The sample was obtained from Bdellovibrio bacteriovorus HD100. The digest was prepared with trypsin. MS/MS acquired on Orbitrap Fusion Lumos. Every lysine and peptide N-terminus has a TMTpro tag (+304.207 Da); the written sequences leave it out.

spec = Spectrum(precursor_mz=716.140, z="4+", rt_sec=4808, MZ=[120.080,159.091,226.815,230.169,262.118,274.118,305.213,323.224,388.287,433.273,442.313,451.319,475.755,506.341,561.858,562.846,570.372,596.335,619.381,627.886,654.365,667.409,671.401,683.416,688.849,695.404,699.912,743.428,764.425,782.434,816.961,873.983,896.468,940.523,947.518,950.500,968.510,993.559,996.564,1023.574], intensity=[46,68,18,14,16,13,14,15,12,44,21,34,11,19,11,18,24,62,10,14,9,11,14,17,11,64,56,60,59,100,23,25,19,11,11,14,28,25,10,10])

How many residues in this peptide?
16 residues in total.

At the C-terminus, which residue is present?
Lysine, symbol K.

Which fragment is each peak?
y1 +K: 451.319
y2^2 +K: 442.313
y3^2 +Q: 506.341
y4^2 +Q: 570.372
y5^2 +D: 627.886
y6^2 +S: 671.401
y7^2 +G: 699.912
y8^2 +S: 743.428
y9^2 +F: 816.961
y10^2 +N: 873.983
y11^2 +F: 947.518
b1 +Q: 433.273
b2 +Y: 596.335
b3 +V: 695.404
b4 +S: 782.434
b5 +W: 968.510
y4-NH3^2: 561.858
b4-H2O: 764.425
b5-H2O: 950.500
a3: 667.409
a5: 940.523
FN internal: 262.118
SW internal: 274.118
imm. F: 120.080
imm. W: 159.091
tag ion: 305.213

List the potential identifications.
QYVSWFNFSGSDQQKK
Posterior probability: 0.99

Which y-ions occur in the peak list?
y1, y2, y3, y4, y5, y6, y7, y8, y9, y10 and y11.

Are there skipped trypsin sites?
1, after K15.